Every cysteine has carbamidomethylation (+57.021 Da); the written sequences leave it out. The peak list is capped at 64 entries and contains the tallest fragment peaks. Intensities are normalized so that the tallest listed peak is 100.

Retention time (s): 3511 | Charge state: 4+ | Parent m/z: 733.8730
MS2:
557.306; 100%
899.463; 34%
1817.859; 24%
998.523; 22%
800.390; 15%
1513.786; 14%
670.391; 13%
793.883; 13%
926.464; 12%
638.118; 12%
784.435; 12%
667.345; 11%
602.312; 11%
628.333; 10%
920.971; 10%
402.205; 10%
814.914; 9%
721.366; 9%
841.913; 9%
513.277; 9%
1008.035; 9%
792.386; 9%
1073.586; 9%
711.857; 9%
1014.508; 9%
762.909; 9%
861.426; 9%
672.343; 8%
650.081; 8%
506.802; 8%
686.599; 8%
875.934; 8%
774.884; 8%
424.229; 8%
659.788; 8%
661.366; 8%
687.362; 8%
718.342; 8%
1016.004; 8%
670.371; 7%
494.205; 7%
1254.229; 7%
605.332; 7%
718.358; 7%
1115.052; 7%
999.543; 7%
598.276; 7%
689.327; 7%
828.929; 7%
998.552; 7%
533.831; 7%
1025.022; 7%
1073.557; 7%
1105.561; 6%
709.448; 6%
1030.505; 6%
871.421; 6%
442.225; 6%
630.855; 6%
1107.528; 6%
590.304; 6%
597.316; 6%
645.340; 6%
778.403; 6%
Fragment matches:
  557.31 y5
  670.39 y6
  784.44 y7
  899.46 y8
  998.52 y9
  926.46 b7
  1073.56 y19-NH3(2+)
  1107.53 b9-NH3
Proposed sequence: AYMYQIRPTISNFYSVVDNLPVGER (fairly high)
PTMs: none; Monoisotopic mass: 2931.4589 Da; Precursor mass error: +1.4 ppm; Explained intensity: 30%; Bond coverage: 6 of 24; Protein match: Uncharacterized protein (D1632_12555, A0A3M7L8V1); Order not shown by the fragments: A1-R7, P8-V16, P21-R25

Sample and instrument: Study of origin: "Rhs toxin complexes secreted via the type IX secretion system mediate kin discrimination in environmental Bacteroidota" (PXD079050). In terms of species, the sample is from Chryseobacterium nematophagum. Sample details: material: culture supernatant (secreted proteins); genotype: wild type; time: overnight culture; extract: TCA precipitation. Proteolytic enzyme: trypsin. MS instrument: timsTOF HT.